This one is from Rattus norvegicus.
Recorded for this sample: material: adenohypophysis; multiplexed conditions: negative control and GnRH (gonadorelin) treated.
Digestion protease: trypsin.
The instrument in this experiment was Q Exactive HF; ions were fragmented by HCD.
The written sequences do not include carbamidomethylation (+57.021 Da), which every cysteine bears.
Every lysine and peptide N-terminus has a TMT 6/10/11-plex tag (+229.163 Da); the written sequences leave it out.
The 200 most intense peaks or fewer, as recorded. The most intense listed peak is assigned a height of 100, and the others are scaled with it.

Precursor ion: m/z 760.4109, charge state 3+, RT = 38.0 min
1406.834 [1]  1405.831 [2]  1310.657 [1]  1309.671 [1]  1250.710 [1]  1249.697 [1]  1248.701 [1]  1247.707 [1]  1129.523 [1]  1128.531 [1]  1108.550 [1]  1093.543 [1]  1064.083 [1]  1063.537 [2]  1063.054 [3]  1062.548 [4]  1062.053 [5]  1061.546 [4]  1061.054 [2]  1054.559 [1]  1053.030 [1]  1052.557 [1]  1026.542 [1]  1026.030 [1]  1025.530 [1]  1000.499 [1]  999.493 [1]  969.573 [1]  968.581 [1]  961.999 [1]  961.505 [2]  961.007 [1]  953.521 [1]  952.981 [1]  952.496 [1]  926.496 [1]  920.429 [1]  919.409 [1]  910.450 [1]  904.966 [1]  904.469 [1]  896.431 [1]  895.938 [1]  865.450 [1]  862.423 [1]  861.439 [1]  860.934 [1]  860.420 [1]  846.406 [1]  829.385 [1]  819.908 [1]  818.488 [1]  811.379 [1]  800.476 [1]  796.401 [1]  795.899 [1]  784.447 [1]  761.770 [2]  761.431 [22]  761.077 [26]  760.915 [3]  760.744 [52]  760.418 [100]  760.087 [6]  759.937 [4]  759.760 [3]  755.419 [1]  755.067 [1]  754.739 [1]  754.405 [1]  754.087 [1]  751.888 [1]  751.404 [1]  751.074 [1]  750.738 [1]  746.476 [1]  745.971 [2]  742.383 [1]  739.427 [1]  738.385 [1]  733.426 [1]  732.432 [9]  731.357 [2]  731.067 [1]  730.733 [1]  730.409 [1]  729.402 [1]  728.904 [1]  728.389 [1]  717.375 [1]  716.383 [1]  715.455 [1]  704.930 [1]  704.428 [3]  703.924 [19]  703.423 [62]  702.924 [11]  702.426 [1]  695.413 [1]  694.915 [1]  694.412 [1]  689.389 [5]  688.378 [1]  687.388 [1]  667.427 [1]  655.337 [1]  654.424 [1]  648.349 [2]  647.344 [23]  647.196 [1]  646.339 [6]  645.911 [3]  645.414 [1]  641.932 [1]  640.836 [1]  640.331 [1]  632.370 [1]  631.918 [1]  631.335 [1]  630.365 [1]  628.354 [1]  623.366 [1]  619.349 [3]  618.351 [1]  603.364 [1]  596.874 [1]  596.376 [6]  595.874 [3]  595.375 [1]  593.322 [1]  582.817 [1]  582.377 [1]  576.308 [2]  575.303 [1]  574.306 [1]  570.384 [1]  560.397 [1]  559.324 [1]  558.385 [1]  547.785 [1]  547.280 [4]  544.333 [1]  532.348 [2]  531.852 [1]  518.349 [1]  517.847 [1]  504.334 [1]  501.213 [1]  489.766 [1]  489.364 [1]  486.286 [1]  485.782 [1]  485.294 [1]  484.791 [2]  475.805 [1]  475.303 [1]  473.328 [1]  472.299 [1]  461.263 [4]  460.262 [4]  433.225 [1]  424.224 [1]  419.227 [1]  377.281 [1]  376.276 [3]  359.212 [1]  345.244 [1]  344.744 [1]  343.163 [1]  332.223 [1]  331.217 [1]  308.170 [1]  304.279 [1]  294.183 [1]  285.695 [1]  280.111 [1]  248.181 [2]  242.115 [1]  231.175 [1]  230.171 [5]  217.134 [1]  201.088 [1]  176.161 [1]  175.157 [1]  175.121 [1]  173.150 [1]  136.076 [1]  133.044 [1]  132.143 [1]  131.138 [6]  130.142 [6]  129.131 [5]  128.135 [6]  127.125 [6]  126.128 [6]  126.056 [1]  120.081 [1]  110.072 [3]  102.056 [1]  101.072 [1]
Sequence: EISSPARPCSFEEALK
Confidence: 0.90
Calculated monoisotopic mass: 2278.2033 Da
Error: +3.3 ppm
Matched intensity: 14%
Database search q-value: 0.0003
Neutral mass: 2278.211 Da
Order taken from the database: S4-R7, P8-F11
Annotation:
128.135: reporter
131.138: reporter
127.125: reporter
130.142: reporter
126.128: reporter
646.339: y9-H2O^2
129.131: reporter
230.171: tag ion
376.276: y1
961.505: y15^2+i
331.217: a1
485.782: b7^2
359.212: b1
754.739: precursor-H2O^3+i
754.405: precursor-H2O^3
120.081: imm F
961.007: y15^2
560.397: y3
1309.671: y9
961.999: y15^2+2i
953.521: b7-NH3
755.067: precursor-H2O^3+2i
231.175: tag ion+i
904.966: y14^2+i
904.469: y14^2
860.934: y13^2
377.281: y1+i
489.364: y2
895.938: b14^2
132.143: reporter+i
472.299: b2
861.439: y13^2+i
133.044: imm C(cam)
486.286: b7^2+i
628.354: b4-H2O
860.420: b13^2
102.056: imm E
796.401: b12^2+i
795.899: b12^2
952.496: y15-NH3^2
655.337: y9^2
559.324: b3
800.476: y5-H2O
818.488: y5